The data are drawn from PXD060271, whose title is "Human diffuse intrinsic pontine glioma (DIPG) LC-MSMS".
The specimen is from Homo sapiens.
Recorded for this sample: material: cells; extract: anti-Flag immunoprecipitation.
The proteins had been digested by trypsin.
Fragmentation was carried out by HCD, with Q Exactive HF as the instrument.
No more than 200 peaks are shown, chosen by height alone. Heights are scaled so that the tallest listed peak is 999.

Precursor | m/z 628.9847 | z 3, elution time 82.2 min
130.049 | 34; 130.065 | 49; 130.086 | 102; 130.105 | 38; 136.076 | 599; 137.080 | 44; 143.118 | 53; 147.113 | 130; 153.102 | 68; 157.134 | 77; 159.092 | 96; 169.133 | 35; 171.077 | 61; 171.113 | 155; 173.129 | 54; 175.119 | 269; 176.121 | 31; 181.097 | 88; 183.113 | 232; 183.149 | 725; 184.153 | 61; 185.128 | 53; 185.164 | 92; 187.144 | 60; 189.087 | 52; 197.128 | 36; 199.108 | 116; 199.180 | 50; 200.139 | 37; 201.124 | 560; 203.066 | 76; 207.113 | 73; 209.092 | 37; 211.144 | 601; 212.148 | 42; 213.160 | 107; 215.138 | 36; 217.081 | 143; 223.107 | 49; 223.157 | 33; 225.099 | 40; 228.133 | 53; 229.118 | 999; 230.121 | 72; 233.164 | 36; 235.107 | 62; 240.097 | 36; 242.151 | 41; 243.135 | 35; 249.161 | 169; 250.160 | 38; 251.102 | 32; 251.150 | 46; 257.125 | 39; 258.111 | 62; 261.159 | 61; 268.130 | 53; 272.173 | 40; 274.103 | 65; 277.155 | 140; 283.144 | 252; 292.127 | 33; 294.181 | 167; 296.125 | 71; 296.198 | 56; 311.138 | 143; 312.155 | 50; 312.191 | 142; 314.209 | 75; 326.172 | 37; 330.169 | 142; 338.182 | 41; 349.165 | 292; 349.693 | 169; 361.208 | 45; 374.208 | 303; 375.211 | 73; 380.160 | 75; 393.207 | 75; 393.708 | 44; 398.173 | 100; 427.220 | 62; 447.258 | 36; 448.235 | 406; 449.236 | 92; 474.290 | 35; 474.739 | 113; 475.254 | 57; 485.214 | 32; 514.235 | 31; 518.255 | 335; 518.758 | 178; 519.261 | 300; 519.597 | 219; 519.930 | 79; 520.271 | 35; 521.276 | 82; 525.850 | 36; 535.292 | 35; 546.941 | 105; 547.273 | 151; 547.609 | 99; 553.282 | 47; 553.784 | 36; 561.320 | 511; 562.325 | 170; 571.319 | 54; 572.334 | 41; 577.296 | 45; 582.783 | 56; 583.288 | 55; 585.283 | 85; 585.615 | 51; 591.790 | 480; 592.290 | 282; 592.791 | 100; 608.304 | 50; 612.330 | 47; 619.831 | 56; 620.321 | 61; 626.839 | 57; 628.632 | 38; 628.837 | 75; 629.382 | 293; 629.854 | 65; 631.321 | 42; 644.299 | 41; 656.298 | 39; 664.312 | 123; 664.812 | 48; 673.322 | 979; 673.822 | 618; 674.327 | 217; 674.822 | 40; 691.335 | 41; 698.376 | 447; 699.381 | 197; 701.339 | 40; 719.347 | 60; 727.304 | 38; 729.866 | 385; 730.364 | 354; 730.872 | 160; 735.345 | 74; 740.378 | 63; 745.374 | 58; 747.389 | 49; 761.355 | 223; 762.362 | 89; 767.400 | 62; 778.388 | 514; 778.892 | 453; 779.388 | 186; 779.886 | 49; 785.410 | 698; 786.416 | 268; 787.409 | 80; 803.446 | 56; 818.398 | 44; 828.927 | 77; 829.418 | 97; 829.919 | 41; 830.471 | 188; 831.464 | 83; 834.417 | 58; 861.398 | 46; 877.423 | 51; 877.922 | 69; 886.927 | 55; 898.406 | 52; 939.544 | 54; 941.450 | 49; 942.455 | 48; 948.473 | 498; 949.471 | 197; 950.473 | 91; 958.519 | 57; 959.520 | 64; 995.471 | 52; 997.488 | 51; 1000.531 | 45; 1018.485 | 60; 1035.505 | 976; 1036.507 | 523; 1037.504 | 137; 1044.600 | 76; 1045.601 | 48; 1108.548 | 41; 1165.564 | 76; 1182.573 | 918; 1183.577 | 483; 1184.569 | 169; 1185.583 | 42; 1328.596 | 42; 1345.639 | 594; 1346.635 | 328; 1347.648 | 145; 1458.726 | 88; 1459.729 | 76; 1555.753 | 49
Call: LDTPLYFSYSHLVC[+71.0371]R
Confidence in the match: fairly confident
Formula: C87H129N21O24S
Theoretical neutral mass: 1883.9240 Da
Explained intensity: 77%
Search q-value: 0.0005
Source protein: Prolyl 3-hydroxylase 1 (P3H1, Q32P28)
Protein positions: 555-569
Species: Homo sapiens
Observed mass: 1883.932 Da
Peak identities:
136.076 Y immonium
137.080 Y immonium+i
171.113 internal TP-CO
175.119 y1
176.121 y1+i
181.097 internal TP-H2O
183.149 internal PL-CO
184.153 internal PL-CO+i
185.164 internal LV-CO
189.087 internal DT-CO
199.108 internal TP
201.124 a2
207.113 internal FS-CO
211.144 internal PL
212.148 internal PL+i
213.160 internal LV
217.081 internal DT
223.107 internal SY-CO
223.157 internal HL-CO
225.099 internal SH
229.118 b2
230.121 b2+i
235.107 internal FS
249.161 internal LY-CO
251.102 internal SY
251.150 internal HL
277.155 internal LY
283.144 internal YF-CO
294.181 internal TPL-H2O
311.138 internal YF
312.155 b3-H2O
312.191 internal TPL
330.169 b3
338.182 internal SHL
349.165 y2
349.693 y5^2
374.208 internal PLY
375.211 internal PLY+i
380.160 internal YFS-H2O
393.207 y6^2
393.708 y6^2+i
398.173 internal YFS
427.220 b4
448.235 y3
449.236 y3+i
474.739 y7^2
475.254 internal TPLY
518.255 y8^2
518.758 y8^2+i
519.261 y12^3
519.597 y12^3+i
519.930 y12^3+2i
521.276 internal PLYF
561.320 y4
562.325 y4+i
582.783 y9-H2O^2
583.288 y9-H2O^2+i
591.790 y9^2
592.290 y9^2+i
592.791 y9^2+2i
608.304 internal PLYFS
664.312 y10-H2O^2
664.812 y10-H2O^2+i
673.322 y10^2
673.822 y10^2+i
674.327 y10^2+2i
698.376 y5
699.381 y5+i
729.866 y11^2
730.364 y11^2+i
730.872 y11^2+2i
767.400 y6-H2O
778.388 y12^2
778.892 y12^2+i
779.388 y12^2+2i
779.886 y12^2+3i
785.410 y6
786.416 y6+i
877.423 y14-H2O^2
877.922 y14-NH3^2
948.473 y7
949.471 y7+i
950.473 y7+2i
1018.485 y8-NH3
1035.505 y8
1036.507 y8+i
1037.504 y8+2i
1182.573 y9
1183.577 y9+i
1328.596 y10-NH3
1345.639 y10
1346.635 y10+i
1347.648 y10+2i
1458.726 y11
1459.729 y11+i